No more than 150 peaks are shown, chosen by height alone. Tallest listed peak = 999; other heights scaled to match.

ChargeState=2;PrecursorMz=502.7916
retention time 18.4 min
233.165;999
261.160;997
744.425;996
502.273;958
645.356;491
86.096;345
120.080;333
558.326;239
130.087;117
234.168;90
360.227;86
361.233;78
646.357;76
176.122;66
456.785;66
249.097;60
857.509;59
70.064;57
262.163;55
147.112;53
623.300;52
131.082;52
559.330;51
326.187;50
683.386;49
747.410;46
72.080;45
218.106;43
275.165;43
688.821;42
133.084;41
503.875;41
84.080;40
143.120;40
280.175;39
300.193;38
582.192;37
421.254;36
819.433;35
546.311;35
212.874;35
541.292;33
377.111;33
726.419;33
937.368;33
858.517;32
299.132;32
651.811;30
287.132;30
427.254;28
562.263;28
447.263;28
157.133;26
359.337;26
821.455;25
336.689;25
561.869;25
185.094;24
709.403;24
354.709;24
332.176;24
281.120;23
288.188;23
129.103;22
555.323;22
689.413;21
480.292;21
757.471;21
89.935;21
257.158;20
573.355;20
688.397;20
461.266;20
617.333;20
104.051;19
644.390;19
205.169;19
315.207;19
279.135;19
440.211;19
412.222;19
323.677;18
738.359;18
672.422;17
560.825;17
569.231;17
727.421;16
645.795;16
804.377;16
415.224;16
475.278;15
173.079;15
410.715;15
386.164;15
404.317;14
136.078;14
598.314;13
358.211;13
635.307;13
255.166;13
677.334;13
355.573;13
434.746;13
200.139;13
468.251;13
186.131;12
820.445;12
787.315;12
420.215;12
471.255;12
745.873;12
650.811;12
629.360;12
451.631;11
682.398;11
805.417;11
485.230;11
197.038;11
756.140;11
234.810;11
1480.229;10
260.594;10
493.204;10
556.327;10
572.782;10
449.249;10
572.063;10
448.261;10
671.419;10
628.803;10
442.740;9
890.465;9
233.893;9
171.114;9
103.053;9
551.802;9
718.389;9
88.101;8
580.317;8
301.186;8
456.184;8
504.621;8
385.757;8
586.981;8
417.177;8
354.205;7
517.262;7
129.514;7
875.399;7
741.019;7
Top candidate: FIVSPSNLK
Reliability: 99%
Next best: n/a
Modifications: none | Chemical formula: C47H77N11O13 | Monoisotopic mass: 1003.5702 Da | Precursor mass error: -1.6 ppm | Explained intensity: 61% | Source protein: LRRC37A/B like protein 1 C-terminal domain-containing protein (LOC100063851, A0A9L0T5T2) | Protein positions: 222-230 | Protein's organism: Equus caballus | Observed mass: 1003.569 Da | Order taken from the database: S6-L8
Annotation: 70.064 Imm-P, 72.080 Imm-V, 84.080 Imm-K-17, 86.096 Imm-L/I, 120.080 Imm-F, 129.103 y1-18, 130.087 y1-17, 147.112 y1, 233.165 a2, 234.168 a2 M+1, 261.160 b2, 262.163 b2 M+1, 299.132 internal-PSN, 300.193 internal-IVS, 360.227 b3, 386.164 internal-SPSN, 412.222 internal-PSNL, 447.263 b4, 461.266 y4, 541.292 y5-17, 558.326 y5, 559.330 y5 M+1, 645.356 y6, 646.357 y6 M+1, 726.419 y7-18, 727.421 y7-18 M+1, 744.425 y7, 857.509 y8, 858.517 y8 M+1

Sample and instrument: Material from Equus caballus was analysed. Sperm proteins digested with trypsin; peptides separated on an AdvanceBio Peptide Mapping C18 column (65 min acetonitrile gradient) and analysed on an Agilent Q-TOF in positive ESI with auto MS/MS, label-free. The sample: material: spermatozoa; method: reversed-phase UHPLC, positive ESI, Q-TOF, auto MS/MS, label-free. Protease for the digest: trypsin. For these spectra the fragmentation method was CID.